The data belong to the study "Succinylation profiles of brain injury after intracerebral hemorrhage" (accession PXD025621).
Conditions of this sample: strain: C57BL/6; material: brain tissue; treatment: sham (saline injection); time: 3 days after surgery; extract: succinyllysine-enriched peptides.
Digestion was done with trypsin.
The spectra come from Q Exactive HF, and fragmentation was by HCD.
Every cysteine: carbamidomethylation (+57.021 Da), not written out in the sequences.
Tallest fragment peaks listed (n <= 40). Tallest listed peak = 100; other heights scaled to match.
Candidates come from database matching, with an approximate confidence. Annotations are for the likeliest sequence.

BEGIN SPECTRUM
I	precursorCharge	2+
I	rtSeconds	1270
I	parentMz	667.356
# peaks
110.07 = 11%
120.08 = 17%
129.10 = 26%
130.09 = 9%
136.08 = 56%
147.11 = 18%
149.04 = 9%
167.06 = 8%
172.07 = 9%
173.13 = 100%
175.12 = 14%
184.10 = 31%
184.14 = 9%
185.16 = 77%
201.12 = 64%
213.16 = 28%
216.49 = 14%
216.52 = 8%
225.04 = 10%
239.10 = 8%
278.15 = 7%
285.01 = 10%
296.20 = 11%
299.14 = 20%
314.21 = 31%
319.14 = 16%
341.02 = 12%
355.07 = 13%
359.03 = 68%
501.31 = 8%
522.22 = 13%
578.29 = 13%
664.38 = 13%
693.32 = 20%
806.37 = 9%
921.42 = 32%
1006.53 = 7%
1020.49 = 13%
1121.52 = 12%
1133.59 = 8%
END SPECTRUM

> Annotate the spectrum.
147.11 y1 +K
278.15 y2 +M
578.29 y5 +TQA
693.32 y6 +D
921.42 y7 +K[+100.0160]
1020.49 y8 +V
1133.59 y9 +L
201.12 b2 +SI
314.21 b3 +L
129.10 y1-H2O
130.09 y1-NH3
296.20 b3-H2O
173.13 a2

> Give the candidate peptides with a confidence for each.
{"SILVK[+100.0160]DTQAMK": "firm, 99%"}

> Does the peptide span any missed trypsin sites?
It has none.

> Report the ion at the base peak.
Ion: a2. m/z: 173.13. Corresponds to the first 2 residues (SI), charge 1+, minus CO.